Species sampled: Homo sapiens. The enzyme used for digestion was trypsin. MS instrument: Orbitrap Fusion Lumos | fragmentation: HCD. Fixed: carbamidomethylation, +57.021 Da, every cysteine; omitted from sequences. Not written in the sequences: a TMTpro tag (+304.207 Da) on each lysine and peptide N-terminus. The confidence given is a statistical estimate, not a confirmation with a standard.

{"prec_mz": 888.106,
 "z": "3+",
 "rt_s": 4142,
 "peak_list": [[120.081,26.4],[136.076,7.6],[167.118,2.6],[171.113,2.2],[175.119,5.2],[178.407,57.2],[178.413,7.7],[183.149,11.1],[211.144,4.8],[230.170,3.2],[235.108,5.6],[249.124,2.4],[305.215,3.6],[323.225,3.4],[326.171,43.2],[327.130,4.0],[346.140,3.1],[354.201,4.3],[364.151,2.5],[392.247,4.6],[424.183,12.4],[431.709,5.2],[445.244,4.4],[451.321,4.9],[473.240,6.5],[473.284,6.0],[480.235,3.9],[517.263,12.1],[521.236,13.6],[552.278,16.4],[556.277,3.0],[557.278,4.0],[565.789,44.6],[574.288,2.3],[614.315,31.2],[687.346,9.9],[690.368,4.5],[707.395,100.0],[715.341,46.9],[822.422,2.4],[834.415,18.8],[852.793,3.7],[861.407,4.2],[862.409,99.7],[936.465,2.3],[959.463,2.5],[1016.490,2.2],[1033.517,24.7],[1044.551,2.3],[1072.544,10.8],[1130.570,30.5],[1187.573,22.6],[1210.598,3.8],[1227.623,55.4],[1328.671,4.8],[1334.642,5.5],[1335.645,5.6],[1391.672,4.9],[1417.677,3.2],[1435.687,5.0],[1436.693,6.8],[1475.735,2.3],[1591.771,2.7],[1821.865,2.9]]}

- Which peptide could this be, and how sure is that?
  SCYFPIDFTPPPNDPHGIQR [firm]

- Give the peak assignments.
  120.081 (immonium F); 136.076 (immonium Y); 171.113 (int. GI); 175.119 (y1); 183.149 (int. PI-CO); 211.144 (int. PI); 249.124 (int. FT); 305.215 (tag ion); 326.171 (int. PID); 327.130 (int. PND); 346.140 (int. DFT-H2O); 354.201 (y6++); 364.151 (int. DFT); 392.247 (b1); 424.183 (int. PPND); 473.240 (int. FPID); 473.284 (y4); 517.263 (y9++); 521.236 (int. PPPND); 552.278 (b2); 557.278 (y10-NH3++); 565.789 (y10++); 574.288 (int. PIDFT); 614.315 (y11++); 687.346 (a3); 690.368 (y6-NH3); 707.395 (y6); 715.341 (b3); 822.422 (y7); 834.415 (a4); 862.409 (b4); 936.465 (y8); 959.463 (b5); 1016.490 (y9-NH3); 1033.517 (y9); 1044.551 (a6); 1072.544 (b6); 1130.570 (y10); 1187.573 (b7); 1210.598 (y11-NH3); 1227.623 (y11); 1328.671 (y12); 1334.642 (b8); 1335.645 (b8 isotope); 1417.677 (b9-H2O); 1435.687 (b9); 1436.693 (b9 isotope); 1475.735 (y13)

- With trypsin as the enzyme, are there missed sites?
  None were missed.